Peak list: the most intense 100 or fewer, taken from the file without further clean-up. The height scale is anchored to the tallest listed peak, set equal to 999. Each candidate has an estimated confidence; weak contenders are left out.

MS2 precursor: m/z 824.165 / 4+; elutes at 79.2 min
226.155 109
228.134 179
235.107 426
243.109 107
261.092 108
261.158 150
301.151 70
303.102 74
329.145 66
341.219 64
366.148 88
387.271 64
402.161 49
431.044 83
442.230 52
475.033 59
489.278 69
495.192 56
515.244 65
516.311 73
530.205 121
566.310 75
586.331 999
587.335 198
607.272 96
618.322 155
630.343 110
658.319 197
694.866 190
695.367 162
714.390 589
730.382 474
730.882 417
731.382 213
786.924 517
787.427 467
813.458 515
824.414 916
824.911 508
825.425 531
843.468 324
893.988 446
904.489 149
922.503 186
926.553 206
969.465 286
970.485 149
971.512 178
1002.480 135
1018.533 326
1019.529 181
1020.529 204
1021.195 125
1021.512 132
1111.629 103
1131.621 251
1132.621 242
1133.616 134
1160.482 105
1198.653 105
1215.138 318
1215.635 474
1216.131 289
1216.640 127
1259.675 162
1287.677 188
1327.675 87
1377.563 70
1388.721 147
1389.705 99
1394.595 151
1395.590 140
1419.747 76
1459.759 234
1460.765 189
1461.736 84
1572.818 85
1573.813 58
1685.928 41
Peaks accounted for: 226.155 = internal-KP; 228.134 = internal-LN; 235.107 = b2; 243.109 = internal-NQ; 261.092 = internal-ME; 329.145 = internal-AEQ; 366.148 = b3; 387.271 = y3; 442.230 = internal-IAEQ; 495.192 = b4; 516.311 = y4; 566.310 = y9(2+); 630.343 = y10(2+); 694.866 = y11(2+); 695.367 = y11(2+) iso1; 730.382 = y12(2+); 730.882 = y12(2+) iso1; 731.382 = y12(2+) iso2; 786.924 = y13(2+); 787.427 = y13(2+) iso1; 843.468 = y14(2+); 893.988 = y15(2+); 904.489 = y7; 1018.533 = y8; 1019.529 = y8 iso1; 1020.529 = y26(3+); 1131.621 = y9; 1132.621 = y9 iso1; 1133.616 = y9 iso2; 1215.138 = y21(2+); 1215.635 = y21(2+) iso1; 1216.131 = y21(2+) iso2; 1216.640 = y21(2+) iso3; 1259.675 = y10; 1377.563 = b12-NH3; 1388.721 = y11; 1394.595 = b12; 1395.590 = b12 iso1; 1459.759 = y12; 1460.765 = y12 iso1; 1685.928 = y14
Top candidate: SFMENQKPTSEDITLIAEQLNMEKEVIR 0.99
PTMs: none
Cleavages seen: 16 of 27
Source protein: POU domain, class 2, transcription factor 1 (Pou2f1, P25425)
Residues: 400-427
Species: Mus musculus
Order taken from the database: S1-F2, N5-K7, P8-D12, M22-K24, V26-R28

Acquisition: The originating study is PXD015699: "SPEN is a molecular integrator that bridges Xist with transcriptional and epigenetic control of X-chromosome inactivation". The sample originates from Mus musculus. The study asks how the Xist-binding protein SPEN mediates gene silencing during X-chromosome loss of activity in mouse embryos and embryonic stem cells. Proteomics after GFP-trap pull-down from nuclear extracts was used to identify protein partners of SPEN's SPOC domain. Sample details: material: nuclear extract; extract: GFP-trap immunoprecipitate. Digestion protease: trypsin. The measurements used Q Exactive HF-X as the mass spectrometer and HCD for fragmentation.